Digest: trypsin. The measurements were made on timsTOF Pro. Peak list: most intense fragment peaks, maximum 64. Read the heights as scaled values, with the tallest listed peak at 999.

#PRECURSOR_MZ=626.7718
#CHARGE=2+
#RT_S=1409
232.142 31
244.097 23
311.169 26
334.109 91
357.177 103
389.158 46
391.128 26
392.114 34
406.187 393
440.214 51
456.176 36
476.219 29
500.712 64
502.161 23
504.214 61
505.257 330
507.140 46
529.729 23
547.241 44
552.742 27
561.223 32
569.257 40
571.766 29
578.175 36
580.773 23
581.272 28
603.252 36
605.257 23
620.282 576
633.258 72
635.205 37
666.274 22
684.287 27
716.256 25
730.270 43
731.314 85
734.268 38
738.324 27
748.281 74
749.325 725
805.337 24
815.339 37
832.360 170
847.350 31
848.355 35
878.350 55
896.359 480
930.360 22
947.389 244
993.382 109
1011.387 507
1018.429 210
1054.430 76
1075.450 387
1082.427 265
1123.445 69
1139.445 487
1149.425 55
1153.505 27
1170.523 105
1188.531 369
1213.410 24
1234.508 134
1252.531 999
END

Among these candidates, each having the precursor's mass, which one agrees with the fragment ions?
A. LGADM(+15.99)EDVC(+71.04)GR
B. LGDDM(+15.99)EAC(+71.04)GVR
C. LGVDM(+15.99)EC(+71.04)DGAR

A

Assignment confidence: almost certain, 99%
Identified fragments:
232.14	y2
334.11	int. ADM(+15.99)
357.18	b4
389.16	y3-NH3
391.13	int. GADM(+15.99)
392.11	int. DM(+15.99)E
406.19	y3
440.21	b5-CH4SO
476.22	a5
504.21	b5
505.26	y4
507.14	int. DM(+15.99)ED
561.22	y10-H2O++
569.26	b6-CH4SO
603.25	y5-NH3
605.26	a6
620.28	y5
633.26	b6
684.29	b7-CH4SO
730.27	b7-H2O
731.31	y6-H2O
748.28	b7
749.33	y6
832.36	y7-CH4SO
847.35	b8
878.35	y7-H2O
896.36	y7
947.39	y8-CH4SO
993.38	y8-H2O
1011.39	y8
1018.43	y9-CH4SO
1075.45	y10-CH4SO
1082.43	y9
1139.45	y10
1252.53	precursor